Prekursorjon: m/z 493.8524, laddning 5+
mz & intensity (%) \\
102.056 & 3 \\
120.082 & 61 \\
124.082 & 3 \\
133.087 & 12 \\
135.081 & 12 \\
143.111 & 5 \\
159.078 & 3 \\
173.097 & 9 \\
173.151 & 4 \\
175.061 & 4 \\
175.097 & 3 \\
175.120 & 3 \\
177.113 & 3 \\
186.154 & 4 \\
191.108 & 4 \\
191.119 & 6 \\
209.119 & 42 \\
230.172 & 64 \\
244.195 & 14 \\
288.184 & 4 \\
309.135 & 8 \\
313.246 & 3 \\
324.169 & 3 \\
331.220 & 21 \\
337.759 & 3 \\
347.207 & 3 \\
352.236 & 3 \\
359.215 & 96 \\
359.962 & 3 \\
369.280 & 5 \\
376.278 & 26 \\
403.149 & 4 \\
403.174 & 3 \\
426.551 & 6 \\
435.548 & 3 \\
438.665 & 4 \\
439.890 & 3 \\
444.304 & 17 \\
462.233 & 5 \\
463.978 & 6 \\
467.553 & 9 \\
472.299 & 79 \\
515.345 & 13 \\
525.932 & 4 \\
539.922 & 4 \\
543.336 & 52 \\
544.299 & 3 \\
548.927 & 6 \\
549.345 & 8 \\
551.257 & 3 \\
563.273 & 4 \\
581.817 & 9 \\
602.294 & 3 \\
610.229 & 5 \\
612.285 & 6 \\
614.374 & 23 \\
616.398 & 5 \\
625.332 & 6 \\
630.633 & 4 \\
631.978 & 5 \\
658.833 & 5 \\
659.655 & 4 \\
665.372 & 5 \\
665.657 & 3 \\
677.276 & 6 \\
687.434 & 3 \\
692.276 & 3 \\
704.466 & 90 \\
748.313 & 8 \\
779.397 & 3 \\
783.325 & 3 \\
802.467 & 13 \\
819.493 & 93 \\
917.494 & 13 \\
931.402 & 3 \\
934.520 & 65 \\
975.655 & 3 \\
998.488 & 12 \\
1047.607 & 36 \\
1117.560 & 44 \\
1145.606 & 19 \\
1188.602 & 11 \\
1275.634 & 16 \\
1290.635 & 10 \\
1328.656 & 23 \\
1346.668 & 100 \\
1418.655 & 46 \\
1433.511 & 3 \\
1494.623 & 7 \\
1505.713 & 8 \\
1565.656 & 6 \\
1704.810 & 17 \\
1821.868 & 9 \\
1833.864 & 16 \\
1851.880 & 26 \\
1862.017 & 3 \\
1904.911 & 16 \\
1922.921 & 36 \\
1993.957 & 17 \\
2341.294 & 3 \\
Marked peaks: no assignments
Shortlist: none found
Precursor neutral mass: 2464.226 Da

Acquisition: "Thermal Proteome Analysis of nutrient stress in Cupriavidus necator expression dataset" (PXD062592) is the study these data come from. The sample was sourced from Cupriavidus necator H16. Experimental condition: strain: H16; material: cells. Digestion of the proteins employed trypsin. The peptides were measured on Q Exactive. Charge deconvolution was applied to those fragments whose charge was readable.